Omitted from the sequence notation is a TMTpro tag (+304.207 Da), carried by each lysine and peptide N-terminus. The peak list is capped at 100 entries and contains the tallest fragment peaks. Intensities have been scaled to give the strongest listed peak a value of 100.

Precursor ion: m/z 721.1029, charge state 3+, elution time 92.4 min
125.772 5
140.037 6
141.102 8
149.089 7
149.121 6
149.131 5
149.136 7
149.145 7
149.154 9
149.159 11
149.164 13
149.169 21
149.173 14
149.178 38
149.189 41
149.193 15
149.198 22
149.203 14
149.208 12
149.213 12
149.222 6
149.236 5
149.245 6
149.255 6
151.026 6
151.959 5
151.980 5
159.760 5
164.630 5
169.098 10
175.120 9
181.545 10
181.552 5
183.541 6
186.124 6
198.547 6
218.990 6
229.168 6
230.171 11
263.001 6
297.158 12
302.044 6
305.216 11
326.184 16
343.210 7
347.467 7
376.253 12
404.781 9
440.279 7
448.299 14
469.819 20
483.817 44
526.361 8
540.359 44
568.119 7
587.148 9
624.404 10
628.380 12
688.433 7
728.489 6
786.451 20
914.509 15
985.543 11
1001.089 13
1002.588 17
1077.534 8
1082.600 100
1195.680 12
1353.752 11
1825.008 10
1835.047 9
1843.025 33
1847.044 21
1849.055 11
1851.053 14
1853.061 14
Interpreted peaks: 175.120 y1, 343.210 y3, 628.380 y6, 786.451 y8, 914.509 y9, 985.543 y10, 1082.600 y11, 1195.680 y12, 1353.752 y14, 376.253 b1, 404.781 b2²⁺, 448.299 b3²⁺, 483.817 b4²⁺, 540.359 b5²⁺, 624.404 b7²⁺, 688.433 b8²⁺, 326.184 y3-NH3, 297.158 int. PAQ, 305.216 cleaved tag
Putative peptide: AKSALPAQSAATLPAR
Est. probability: 0.99
Alternative assignments: none
PTMs: only the fixed ones
Theoretical neutral mass: 2160.2876 Da
Precursor error: -0.3 ppm
Protein match: Spectrin beta chain, non-erythrocytic 1 (Sptbn1, Q62261)
Position in protein: 2175-2190
Protein's organism: Mus musculus
Observed mass: 2160.287 Da
Stretches of unproven order: S9-A10, A11-L13, P14-A15

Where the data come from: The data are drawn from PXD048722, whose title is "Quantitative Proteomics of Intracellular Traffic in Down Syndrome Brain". Taxonomy: Mus musculus. Sample details: strain: Ts65Dn x B6C3F1 offspring; material: cerebral cortex synaptic fraction; extract: Triton-insoluble synaptic fraction. The proteins were cleaved with trypsin. Spectra from Orbitrap Fusion.